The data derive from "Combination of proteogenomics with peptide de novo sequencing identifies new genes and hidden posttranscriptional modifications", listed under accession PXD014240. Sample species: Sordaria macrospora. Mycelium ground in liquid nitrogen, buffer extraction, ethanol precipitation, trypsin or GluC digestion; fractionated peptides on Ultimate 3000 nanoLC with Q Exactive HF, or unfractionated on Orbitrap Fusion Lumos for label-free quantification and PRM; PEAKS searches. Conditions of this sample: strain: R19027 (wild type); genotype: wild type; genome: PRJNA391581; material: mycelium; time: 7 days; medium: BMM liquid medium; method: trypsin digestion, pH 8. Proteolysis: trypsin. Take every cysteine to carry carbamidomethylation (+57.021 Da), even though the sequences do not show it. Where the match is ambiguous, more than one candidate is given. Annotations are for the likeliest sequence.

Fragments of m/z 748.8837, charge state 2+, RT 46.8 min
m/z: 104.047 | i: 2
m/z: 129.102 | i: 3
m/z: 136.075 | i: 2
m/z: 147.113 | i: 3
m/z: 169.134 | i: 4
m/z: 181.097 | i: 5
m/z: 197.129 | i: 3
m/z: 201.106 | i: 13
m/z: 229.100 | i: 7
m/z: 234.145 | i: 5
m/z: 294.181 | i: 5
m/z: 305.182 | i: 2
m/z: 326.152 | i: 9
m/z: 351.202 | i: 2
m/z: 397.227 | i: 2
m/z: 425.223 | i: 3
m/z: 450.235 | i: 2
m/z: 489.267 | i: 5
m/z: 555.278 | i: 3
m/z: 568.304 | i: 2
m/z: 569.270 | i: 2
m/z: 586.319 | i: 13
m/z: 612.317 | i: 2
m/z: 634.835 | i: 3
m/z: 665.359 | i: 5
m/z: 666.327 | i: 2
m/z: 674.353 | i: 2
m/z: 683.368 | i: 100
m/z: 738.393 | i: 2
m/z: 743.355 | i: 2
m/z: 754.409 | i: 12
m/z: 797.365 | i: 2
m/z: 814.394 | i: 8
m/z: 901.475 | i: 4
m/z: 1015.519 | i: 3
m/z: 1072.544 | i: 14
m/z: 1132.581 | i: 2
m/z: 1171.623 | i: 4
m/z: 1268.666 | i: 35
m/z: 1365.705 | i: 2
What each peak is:
* 147.113 = y1
* 234.145 = y2
* 305.182 = y3
* 489.267 = y5
* 586.319 = y6
* 683.368 = y7
* 754.409 = y8
* 901.475 = y9
* 1015.519 = y10
* 1072.544 = y11
* 1171.623 = y12
* 1268.666 = y13
* 634.835 = y13 2+
* 1365.705 = y14
* 229.100 = b2
* 326.152 = b3
* 425.223 = b4
* 743.355 = b7
* 814.394 = b8
* 129.102 = y1-H2O
* 568.304 = y6-H2O
* 665.359 = y7-H2O
* 674.353 = y14-H2O 2+
* 797.365 = b8-NH3
* 201.106 = a2
* 397.227 = a4
* 169.134 = int PV-CO
* 197.129 = int PV
* 294.181 = int PPV
* 351.202 = int PPVG
* 450.235 = int PPPSA
* 612.317 = int PPVGNF
Top hit: MPPVGNFAPPPSASK
Confidence: 99%
Lower-ranked matches: none
Explained intensity: 93%
Protein match: Histone deacetylase interacting domain-containing protein (SMACR_05784, A0A8S8ZG17)
Protein positions: 549-563
Order not shown by the fragments: P11-S12